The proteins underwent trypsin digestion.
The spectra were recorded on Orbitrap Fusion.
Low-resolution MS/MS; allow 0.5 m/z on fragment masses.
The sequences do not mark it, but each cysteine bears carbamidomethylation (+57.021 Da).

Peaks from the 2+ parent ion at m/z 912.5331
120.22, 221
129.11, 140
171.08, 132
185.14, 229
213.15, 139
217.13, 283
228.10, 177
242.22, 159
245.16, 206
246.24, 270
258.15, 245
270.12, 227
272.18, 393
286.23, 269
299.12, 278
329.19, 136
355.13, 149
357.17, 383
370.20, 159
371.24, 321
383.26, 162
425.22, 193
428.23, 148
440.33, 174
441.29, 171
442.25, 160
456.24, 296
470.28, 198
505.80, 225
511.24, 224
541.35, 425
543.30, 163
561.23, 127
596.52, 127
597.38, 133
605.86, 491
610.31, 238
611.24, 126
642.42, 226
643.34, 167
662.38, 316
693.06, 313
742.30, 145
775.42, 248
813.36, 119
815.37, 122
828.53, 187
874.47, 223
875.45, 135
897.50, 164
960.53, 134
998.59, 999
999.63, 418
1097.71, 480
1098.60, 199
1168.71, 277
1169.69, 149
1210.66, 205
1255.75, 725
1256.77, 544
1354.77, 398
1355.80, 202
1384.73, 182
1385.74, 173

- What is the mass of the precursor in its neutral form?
  Take the m/z, subtract 1.00728, multiply what remains by 2, and you get 1823.052 Da.

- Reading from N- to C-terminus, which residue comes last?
  R (arginine).

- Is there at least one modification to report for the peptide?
  No.

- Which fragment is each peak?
  543.30 = y5, 642.42 = y6 +V, 828.53 = y8 +AD, 998.59 = y10 +GL, 1097.71 = y11 +V, 1168.71 = y12 +A, 1255.75 = y13 +S, 1354.77 = y14 +V, 185.14 = b2 +IA, 242.22 = b3 +G, 371.24 = b4 +E, 470.28 = b5 +V, 270.12 = y2-H2O, 541.35 = a6, 999.63 = y10 M+1, 1098.60 = y11 M+1, 1169.69 = y12 M+1, 1256.77 = y13 M+1, 1355.80 = y14 M+1

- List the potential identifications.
  IAGEVVSAVGLADVLAALR
ID confidence: 99%
Not ruled out: none